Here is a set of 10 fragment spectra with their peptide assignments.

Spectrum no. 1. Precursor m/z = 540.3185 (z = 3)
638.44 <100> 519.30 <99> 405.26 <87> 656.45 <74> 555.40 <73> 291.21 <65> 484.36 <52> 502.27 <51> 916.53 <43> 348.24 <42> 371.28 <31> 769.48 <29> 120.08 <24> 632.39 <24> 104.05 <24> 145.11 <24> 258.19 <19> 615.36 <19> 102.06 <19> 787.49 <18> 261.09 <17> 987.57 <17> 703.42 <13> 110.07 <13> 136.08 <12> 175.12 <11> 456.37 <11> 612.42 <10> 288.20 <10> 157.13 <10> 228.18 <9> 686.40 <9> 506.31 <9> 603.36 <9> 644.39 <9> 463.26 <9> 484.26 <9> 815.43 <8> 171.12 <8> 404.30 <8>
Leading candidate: (+144.10)-LLLATMEALNGGK(+144.10) (confidence 99%)
Error: -1.9 ppm
Protein's organism: Mus musculus
Peaks accounted for:
638.44 <100>[b5-H2O] 519.30 <99>[y4] 405.26 <87>[y3] 656.45 <74>[b5] 555.40 <73>[b4] 291.21 <65>[y1] 484.36 <52>[b3] 502.27 <51>[y4-NH3] 916.53 <43>[b7] 348.24 <42>[y2] 371.28 <31>[b2] 769.48 <29>[b6-H2O] 120.08 <24>[?] 632.39 <24>[y5] 104.05 <24>[imm M] 145.11 <24>[intact tag] 258.19 <19>[b1] 615.36 <19>[y5-NH3] 102.06 <19>[imm E] 787.49 <18>[b6] 261.09 <17>[internal ME] 987.57 <17>[b8] 703.42 <13>[y6] 110.07 <13>[?] 136.08 <12>[?] 175.12 <11>[?] 456.37 <11>[a3] 612.42 <10>[?] 288.20 <10>[?] 157.13 <10>[?] 228.18 <9>[?] 686.40 <9>[y6-NH3] 506.31 <9>[?] 603.36 <9>[?] 644.39 <9>[?] 463.26 <9>[?] 484.26 <9>[?] 815.43 <8>[y7-NH3] 171.12 <8>[?] 404.30 <8>[?]

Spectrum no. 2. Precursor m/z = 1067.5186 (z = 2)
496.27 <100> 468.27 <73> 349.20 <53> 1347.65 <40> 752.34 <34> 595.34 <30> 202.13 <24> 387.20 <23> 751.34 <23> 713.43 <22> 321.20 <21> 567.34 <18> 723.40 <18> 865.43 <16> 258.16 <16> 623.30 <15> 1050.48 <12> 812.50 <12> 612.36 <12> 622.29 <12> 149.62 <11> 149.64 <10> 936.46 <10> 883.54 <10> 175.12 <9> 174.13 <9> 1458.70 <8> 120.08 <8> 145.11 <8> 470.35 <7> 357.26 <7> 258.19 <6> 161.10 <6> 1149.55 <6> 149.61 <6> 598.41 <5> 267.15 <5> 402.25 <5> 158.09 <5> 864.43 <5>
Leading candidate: (+144.10)-GFFVQPTVFSNVTDEM(+15.99)R (confidence 90%)
Error: -4.5 ppm
Peaks accounted for:
496.27 <100>[b3] 468.27 <73>[a3] 349.20 <53>[b2] 1347.65 <40>[y12-CH4SO] 752.34 <34>[?] 595.34 <30>[b4] 202.13 <24>[b1] 387.20 <23>[y3-CH4SO] 751.34 <23>[?] 713.43 <22>[?] 321.20 <21>[a2] 567.34 <18>[a4] 723.40 <18>[b5] 865.43 <16>[?] 258.16 <16>[y2-CH4SO] 623.30 <15>[?] 1050.48 <12>[y9-CH4SO] 812.50 <12>[?] 612.36 <12>[?] 622.29 <12>[?] 149.62 <11>[?] 149.64 <10>[?] 936.46 <10>[?] 883.54 <10>[?] 175.12 <9>[y1] 174.13 <9>[a1] 1458.70 <8>[?] 120.08 <8>[imm F] 145.11 <8>[intact tag] 470.35 <7>[?] 357.26 <7>[?] 258.19 <6>[?] 161.10 <6>[?] 1149.55 <6>[y10-CH4SO] 149.61 <6>[?] 598.41 <5>[?] 267.15 <5>[?] 402.25 <5>[?] 158.09 <5>[y1-NH3] 864.43 <5>[?]

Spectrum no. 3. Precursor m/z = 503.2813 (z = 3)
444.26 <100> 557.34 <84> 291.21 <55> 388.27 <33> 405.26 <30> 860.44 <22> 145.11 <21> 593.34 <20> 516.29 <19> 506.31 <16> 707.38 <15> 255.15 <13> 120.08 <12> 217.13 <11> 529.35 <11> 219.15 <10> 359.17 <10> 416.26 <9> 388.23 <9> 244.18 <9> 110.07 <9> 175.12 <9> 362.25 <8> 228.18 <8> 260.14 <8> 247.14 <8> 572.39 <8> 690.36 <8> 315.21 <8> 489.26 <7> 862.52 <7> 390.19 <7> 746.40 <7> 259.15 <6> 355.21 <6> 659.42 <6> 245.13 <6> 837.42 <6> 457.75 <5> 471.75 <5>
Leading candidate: (+144.10)-VAEIPFNSTNK(+144.10) (confidence 99%)
Error: -4.3 ppm
Peaks accounted for:
444.26 <100>[b3] 557.34 <84>[b4] 291.21 <55>[y1] 388.27 <33>[?] 405.26 <30>[y2] 860.44 <22>[?] 145.11 <21>[intact tag] 593.34 <20>[y4] 516.29 <19>[?] 506.31 <16>[y3] 707.38 <15>[y5] 255.15 <13>[?] 120.08 <12>[imm F] 217.13 <11>[internal PF-CO] 529.35 <11>[a4] 219.15 <10>[?] 359.17 <10>[internal PFN] 416.26 <9>[a3] 388.23 <9>[y2-NH3] 244.18 <9>[b1] 110.07 <9>[?] 175.12 <9>[?] 362.25 <8>[?] 228.18 <8>[?] 260.14 <8>[?] 247.14 <8>[?] 572.39 <8>[?] 690.36 <8>[y5-NH3] 315.21 <8>[b2] 489.26 <7>[?] 862.52 <7>[?] 390.19 <7>[?] 746.40 <7>[?] 259.15 <6>[?] 355.21 <6>[?] 659.42 <6>[?] 245.13 <6>[internal PF] 837.42 <6>[y6-NH3] 457.75 <5>[?] 471.75 <5>[?]

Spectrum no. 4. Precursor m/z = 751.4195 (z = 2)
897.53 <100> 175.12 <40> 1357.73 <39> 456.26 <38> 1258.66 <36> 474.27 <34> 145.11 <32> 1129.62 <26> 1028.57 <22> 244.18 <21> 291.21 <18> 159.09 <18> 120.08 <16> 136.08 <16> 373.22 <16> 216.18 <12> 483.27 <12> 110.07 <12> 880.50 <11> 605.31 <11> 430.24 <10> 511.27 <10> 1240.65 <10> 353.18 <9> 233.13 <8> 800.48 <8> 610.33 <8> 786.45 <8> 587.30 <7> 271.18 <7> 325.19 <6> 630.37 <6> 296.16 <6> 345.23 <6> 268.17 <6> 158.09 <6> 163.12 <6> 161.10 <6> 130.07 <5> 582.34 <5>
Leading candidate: (+144.10)-VETMPGLGWVLR (confidence 99%)
Error: -0.0 ppm
Protein's organism: Mus musculus
Peaks accounted for:
897.53 <100>[y8] 175.12 <40>[y1] 1357.73 <39>[?] 456.26 <38>[b3-H2O] 1258.66 <36>[y11] 474.27 <34>[b3] 145.11 <32>[intact tag] 1129.62 <26>[y10] 1028.57 <22>[y9] 244.18 <21>[b1] 291.21 <18>[?] 159.09 <18>[imm W] 120.08 <16>[?] 136.08 <16>[?] 373.22 <16>[b2] 216.18 <12>[a1] 483.27 <12>[?] 110.07 <12>[?] 880.50 <11>[y8-NH3] 605.31 <11>[b4] 430.24 <10>[?] 511.27 <10>[internal PGLGW] 1240.65 <10>[y11-H2O] 353.18 <9>[?] 233.13 <8>[?] 800.48 <8>[y7] 610.33 <8>[internal PGLGWV] 786.45 <8>[?] 587.30 <7>[b4-H2O] 271.18 <7>[y2-NH3] 325.19 <6>[internal PGLG] 630.37 <6>[y5] 296.16 <6>[?] 345.23 <6>[a2] 268.17 <6>[internal PGL] 158.09 <6>[y1-NH3] 163.12 <6>[?] 161.10 <6>[?] 130.07 <5>[?] 582.34 <5>[?]

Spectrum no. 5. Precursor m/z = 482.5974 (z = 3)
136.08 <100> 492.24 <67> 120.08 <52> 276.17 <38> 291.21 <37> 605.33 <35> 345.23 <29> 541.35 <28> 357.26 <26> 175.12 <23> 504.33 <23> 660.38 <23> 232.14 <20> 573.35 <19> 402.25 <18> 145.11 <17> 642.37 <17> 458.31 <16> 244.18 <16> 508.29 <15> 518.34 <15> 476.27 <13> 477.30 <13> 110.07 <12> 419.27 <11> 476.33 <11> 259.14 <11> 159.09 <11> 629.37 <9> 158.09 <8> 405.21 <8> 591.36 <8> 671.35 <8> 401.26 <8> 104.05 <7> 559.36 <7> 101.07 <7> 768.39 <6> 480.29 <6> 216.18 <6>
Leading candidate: (+144.10)-VLFSSYLSETR (confidence 99%)
Error: +1.4 ppm
Protein's organism: Mus musculus
Peaks accounted for:
136.08 <100>[imm Y] 492.24 <67>[y4] 120.08 <52>[imm F] 276.17 <38>[y2] 291.21 <37>[?] 605.33 <35>[y5] 345.23 <29>[?] 541.35 <28>[?] 357.26 <26>[b2] 175.12 <23>[y1] 504.33 <23>[b3] 660.38 <23>[b5-H2O] 232.14 <20>[?] 573.35 <19>[b4-H2O] 402.25 <18>[?] 145.11 <17>[intact tag] 642.37 <17>[?] 458.31 <16>[?] 244.18 <16>[b1] 508.29 <15>[?] 518.34 <15>[?] 476.27 <13>[?] 477.30 <13>[?] 110.07 <12>[?] 419.27 <11>[?] 476.33 <11>[a3] 259.14 <11>[y2-NH3] 159.09 <11>[?] 629.37 <9>[?] 158.09 <8>[y1-NH3] 405.21 <8>[y3] 591.36 <8>[b4] 671.35 <8>[?] 401.26 <8>[?] 104.05 <7>[?] 559.36 <7>[?] 101.07 <7>[?] 768.39 <6>[y6] 480.29 <6>[?] 216.18 <6>[a1]

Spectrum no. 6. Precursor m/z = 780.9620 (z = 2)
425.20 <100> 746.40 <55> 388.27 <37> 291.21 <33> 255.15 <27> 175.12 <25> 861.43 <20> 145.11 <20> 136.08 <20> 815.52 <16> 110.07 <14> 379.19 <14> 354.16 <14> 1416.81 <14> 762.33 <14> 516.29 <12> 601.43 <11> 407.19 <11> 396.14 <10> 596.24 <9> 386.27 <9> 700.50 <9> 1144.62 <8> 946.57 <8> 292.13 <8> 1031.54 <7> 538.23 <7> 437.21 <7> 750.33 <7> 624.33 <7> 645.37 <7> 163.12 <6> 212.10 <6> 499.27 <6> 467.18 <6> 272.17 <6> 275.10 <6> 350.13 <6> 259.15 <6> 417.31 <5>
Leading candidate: (+144.10)-LK(+144.10)AAHSYNPK(+144.10) (confidence 85%); else anything else (confidence 15%)
Error: -3.5 ppm
Protein's organism: Mus musculus
Peaks accounted for:
425.20 <100>[?] 746.40 <55>[?] 388.27 <37>[y2] 291.21 <33>[y1] 255.15 <27>[?] 175.12 <25>[?] 861.43 <20>[?] 145.11 <20>[intact tag] 136.08 <20>[imm Y] 815.52 <16>[?] 110.07 <14>[imm H] 379.19 <14>[?] 354.16 <14>[?] 1416.81 <14>[?] 762.33 <14>[?] 516.29 <12>[?] 601.43 <11>[b3] 407.19 <11>[?] 396.14 <10>[?] 596.24 <9>[?] 386.27 <9>[?] 700.50 <9>[?] 1144.62 <8>[?] 946.57 <8>[?] 292.13 <8>[?] 1031.54 <7>[y8] 538.23 <7>[?] 437.21 <7>[?] 750.33 <7>[?] 624.33 <7>[?] 645.37 <7>[?] 163.12 <6>[?] 212.10 <6>[?] 499.27 <6>[?] 467.18 <6>[?] 272.17 <6>[?] 275.10 <6>[?] 350.13 <6>[?] 259.15 <6>[?] 417.31 <5>[?]

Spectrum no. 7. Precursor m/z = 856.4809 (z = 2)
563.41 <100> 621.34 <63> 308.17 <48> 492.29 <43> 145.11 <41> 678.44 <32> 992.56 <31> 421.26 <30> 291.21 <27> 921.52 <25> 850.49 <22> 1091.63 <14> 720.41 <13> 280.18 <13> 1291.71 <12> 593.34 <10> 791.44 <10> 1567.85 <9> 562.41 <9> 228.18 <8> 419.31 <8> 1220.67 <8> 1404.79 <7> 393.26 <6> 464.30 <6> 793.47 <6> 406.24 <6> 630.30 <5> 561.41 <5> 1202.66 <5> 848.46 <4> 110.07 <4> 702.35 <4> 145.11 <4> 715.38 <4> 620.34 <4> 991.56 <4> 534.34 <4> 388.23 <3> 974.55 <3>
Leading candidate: (+144.10)-YLAEVAAGDDK(+144.10)K(+144.10) (confidence 99%)
Error: -2.6 ppm
Protein's organism: Mus musculus
Peaks accounted for:
563.41 <100>[y2] 621.34 <63>[b4] 308.17 <48>[b1] 492.29 <43>[b3] 145.11 <41>[intact tag] 678.44 <32>[y3] 992.56 <31>[y7] 421.26 <30>[b2] 291.21 <27>[y1] 921.52 <25>[y6] 850.49 <22>[y5] 1091.63 <14>[y8] 720.41 <13>[b5] 280.18 <13>[a1] 1291.71 <12>[y10] 593.34 <10>[a4] 791.44 <10>[b6] 1567.85 <9>[?] 562.41 <9>[?] 228.18 <8>[?] 419.31 <8>[?] 1220.67 <8>[y9] 1404.79 <7>[y11] 393.26 <6>[a2] 464.30 <6>[a3] 793.47 <6>[y4] 406.24 <6>[?] 630.30 <5>[?] 561.41 <5>[?] 1202.66 <5>[y9-H2O] 848.46 <4>[?] 110.07 <4>[?] 702.35 <4>[?] 145.11 <4>[?] 715.38 <4>[?] 620.34 <4>[?] 991.56 <4>[?] 534.34 <4>[?] 388.23 <3>[internal DK(+144.10)] 974.55 <3>[y7-H2O]

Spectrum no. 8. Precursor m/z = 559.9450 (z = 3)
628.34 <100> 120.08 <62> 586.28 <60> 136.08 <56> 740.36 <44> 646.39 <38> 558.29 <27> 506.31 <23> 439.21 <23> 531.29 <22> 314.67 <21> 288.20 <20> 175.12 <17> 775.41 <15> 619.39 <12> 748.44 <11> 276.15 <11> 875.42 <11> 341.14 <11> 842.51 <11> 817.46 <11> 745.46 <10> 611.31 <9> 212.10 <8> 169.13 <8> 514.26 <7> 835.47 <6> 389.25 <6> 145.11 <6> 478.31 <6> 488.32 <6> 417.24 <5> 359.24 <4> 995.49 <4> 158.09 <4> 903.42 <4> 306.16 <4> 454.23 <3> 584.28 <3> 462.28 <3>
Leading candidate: (+144.10)-MYFPGYFPNELR (confidence 99%)
Error: -0.7 ppm
Protein's organism: Mus musculus
Peaks accounted for:
628.34 <100>[y5] 120.08 <62>[imm F] 586.28 <60>[b3] 136.08 <56>[imm Y] 740.36 <44>[b5] 646.39 <38>[?] 558.29 <27>[a3] 506.31 <23>[?] 439.21 <23>[b2] 531.29 <22>[y4] 314.67 <21>[y5^2] 288.20 <20>[y2] 175.12 <17>[y1] 775.41 <15>[y6] 619.39 <12>[?] 748.44 <11>[?] 276.15 <11>[b1] 875.42 <11>[a6] 341.14 <11>[internal PNE] 842.51 <11>[?] 817.46 <11>[?] 745.46 <10>[?] 611.31 <9>[y5-NH3] 212.10 <8>[internal PN] 169.13 <8>[?] 514.26 <7>[y4-NH3] 835.47 <6>[?] 389.25 <6>[?] 145.11 <6>[intact tag] 478.31 <6>[?] 488.32 <6>[?] 417.24 <5>[y3] 359.24 <4>[?] 995.49 <4>[y8] 158.09 <4>[y1-NH3] 903.42 <4>[b6] 306.16 <4>[y5-NH3^2] 454.23 <3>[internal PNEL] 584.28 <3>[?] 462.28 <3>[?]

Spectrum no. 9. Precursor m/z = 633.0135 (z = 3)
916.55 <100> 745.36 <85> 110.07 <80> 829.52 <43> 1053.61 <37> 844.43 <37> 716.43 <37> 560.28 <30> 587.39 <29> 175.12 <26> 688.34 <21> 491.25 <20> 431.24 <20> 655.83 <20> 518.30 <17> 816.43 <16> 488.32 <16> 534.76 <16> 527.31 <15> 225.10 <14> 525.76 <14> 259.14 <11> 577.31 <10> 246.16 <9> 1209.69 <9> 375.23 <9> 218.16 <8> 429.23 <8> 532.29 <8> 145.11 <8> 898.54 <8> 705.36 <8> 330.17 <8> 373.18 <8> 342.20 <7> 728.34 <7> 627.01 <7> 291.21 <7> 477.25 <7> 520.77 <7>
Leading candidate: (+144.10)-TANEQGVHSLEVLVTR (confidence 99%)
Error: -0.0 ppm
Protein's organism: Mus musculus
Peaks accounted for:
916.55 <100>[y8] 745.36 <85>[b6] 110.07 <80>[imm H] 829.52 <43>[y7] 1053.61 <37>[y9] 844.43 <37>[b7] 716.43 <37>[y6] 560.28 <30>[b4] 587.39 <29>[y5] 175.12 <26>[y1] 688.34 <21>[b5] 491.25 <20>[b8^2] 431.24 <20>[b3] 655.83 <20>[b11^2] 518.30 <17>[y9-H2O^2] 816.43 <16>[a7] 488.32 <16>[y4] 534.76 <16>[b9^2] 527.31 <15>[y9^2] 225.10 <14>[internal HS] 525.76 <14>[b9-H2O^2] 259.14 <11>[y2-NH3] 577.31 <10>[?] 246.16 <9>[b1] 1209.69 <9>[y11] 375.23 <9>[y3] 218.16 <8>[a1] 429.23 <8>[internal SLEV] 532.29 <8>[a4] 145.11 <8>[intact tag] 898.54 <8>[y8-H2O] 705.36 <8>[b12^2] 330.17 <8>[internal SLE] 373.18 <8>[?] 342.20 <7>[internal LEV] 728.34 <7>[b6-NH3] 627.01 <7>[p-H2O^3] 291.21 <7>[?] 477.25 <7>[?] 520.77 <7>[?]

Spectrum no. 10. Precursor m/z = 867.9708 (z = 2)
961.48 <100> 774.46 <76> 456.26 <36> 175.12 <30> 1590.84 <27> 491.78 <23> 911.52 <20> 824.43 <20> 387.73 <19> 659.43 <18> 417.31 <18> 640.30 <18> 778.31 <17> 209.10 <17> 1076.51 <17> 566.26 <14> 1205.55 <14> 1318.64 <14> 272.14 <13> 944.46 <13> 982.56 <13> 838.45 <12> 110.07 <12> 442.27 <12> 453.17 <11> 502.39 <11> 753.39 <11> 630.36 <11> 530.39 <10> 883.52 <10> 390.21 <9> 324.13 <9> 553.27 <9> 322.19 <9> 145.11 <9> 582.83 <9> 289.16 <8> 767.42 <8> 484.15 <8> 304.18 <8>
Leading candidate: (+144.10)-K(+144.10)IEDHAISYTNR (confidence 99%)
Error: -1.9 ppm
Protein's organism: Mus musculus
Peaks accounted for:
961.48 <100>[y8] 774.46 <76>[b4] 456.26 <36>[?] 175.12 <30>[y1] 1590.84 <27>[?] 491.78 <23>[b6^2] 911.52 <20>[b5] 824.43 <20>[y7] 387.73 <19>[?] 659.43 <18>[b3] 417.31 <18>[b1] 640.30 <18>[y5] 778.31 <17>[?] 209.10 <17>[internal HA] 1076.51 <17>[y9] 566.26 <14>[?] 1205.55 <14>[y10] 1318.64 <14>[y11] 272.14 <13>[y2-NH3] 944.46 <13>[y8-NH3] 982.56 <13>[b6] 838.45 <12>[?] 110.07 <12>[imm H] 442.27 <12>[?] 453.17 <11>[internal EDHA] 502.39 <11>[a2] 753.39 <11>[y6] 630.36 <11>[?] 530.39 <10>[b2] 883.52 <10>[a5] 390.21 <9>[y3] 324.13 <9>[internal DHA] 553.27 <9>[y4] 322.19 <9>[internal HAI] 145.11 <9>[intact tag] 582.83 <9>[b8-H2O^2] 289.16 <8>[y2] 767.42 <8>[?] 484.15 <8>[?] 304.18 <8>[?]

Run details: Species sampled: Mus musculus. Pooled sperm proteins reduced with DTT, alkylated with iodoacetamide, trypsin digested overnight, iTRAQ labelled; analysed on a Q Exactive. Sample details: material: sperm; itraq mix: Cmtm4 knockout and wild type. The protease here was trypsin. The instrument was Q Exactive.